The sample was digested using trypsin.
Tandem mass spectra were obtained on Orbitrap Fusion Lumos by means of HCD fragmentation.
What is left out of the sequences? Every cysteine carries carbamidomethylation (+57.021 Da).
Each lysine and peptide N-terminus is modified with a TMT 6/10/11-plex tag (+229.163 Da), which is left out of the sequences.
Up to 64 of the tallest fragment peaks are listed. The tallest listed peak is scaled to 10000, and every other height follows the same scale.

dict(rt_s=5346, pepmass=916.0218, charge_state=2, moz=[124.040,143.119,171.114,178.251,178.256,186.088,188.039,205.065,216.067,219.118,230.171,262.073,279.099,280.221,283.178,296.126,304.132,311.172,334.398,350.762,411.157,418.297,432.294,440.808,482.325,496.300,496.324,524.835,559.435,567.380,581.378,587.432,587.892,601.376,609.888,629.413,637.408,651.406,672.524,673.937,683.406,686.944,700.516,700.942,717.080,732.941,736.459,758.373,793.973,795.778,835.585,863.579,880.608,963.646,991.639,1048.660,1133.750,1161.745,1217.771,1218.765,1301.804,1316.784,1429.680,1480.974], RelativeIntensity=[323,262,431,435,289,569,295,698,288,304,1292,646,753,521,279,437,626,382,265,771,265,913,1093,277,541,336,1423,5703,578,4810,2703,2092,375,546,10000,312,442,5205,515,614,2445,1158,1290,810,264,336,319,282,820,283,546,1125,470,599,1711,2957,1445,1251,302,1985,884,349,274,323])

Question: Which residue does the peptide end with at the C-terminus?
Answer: The residue is tyrosine (Y).

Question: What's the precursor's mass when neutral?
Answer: Neutral mass = 2 × (m/z − 1.00728) = 1830.029 Da.

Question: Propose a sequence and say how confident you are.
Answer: {"KLYQGIGM[+15.9949]VANY": "very strong, 99%"}

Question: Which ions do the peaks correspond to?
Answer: 609.89 is b7++ | 1048.66 is b5 | 581.38 is b6++ | 683.41 is b8++ | 587.43 is b1 | 1218.77 is b7 | 991.64 is b4 | 1133.75 is a6 | 230.17 is whole tag | 700.52 is b2 | 1161.75 is b6 | 863.58 is b3 | 1301.80 is b8-CH4SO | 279.10 is y2-NH3 | 205.07 is internal-GM[+15.9949] | 304.13 is internal-GM[+15.9949]V | 963.65 is a4 | 559.44 is a1 | 186.09 is internal-QG | 835.59 is a3 | 601.38 is b7-NH3++ | 672.52 is a2 | 296.13 is y2 | 171.11 is internal-GI | 732.94 is b9++ | 143.12 is internal-GI-CO